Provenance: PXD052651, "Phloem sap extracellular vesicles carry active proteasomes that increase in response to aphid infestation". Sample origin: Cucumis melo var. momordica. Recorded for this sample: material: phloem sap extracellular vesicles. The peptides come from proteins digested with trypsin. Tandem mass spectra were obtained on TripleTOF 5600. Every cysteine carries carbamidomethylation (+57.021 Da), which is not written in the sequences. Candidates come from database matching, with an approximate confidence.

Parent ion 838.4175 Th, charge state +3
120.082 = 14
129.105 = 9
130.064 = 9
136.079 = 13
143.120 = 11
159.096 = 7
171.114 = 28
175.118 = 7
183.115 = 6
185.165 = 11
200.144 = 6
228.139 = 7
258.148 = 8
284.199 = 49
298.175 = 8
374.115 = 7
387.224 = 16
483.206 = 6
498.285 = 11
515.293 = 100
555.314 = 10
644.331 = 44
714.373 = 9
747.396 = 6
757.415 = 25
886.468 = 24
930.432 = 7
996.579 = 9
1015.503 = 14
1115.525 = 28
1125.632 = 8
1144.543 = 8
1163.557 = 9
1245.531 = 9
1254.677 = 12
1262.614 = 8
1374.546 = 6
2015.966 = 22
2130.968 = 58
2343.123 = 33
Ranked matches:
#1 AVLVDGVSRVEEDEEELEPSVGR: 0.99
Formula: C105H173N29O42
Theoretical neutral mass: 2512.2293 Da
Mass error: +0.5 ppm
Intensity explained: 77%
Protein: Triphosphate tunel metalloenzyme 3-like (E5676_scaffold285G00500, A0A5D3BDA6)
Location: 70-92
Taxon: Cucumis melo
Neutral mass: 2512.231 Da
Residues the ladder does not order: A1-V2, S8-V10, P19-G22
Annotation:
y1+ +R	175.118
y5+	515.293
y5++	258.148
y6+ +E	644.331
y7+ +L	757.415
y8+ +E	886.468
y9+ +E	1015.503
y10+ +E	1144.543
y16++	930.432
y18+ +GV	2015.966
y19+ +D	2130.968
y20++ +V	1115.525
y21+ +L	2343.123
b2+ +AV	171.114
b3+ +L	284.199
b5+ +VD	498.285
b6+ +G	555.314
b10+	996.579
b11+ +E	1125.632
b12+ +E	1254.677
y21-NH3++	1163.557
a2+	143.120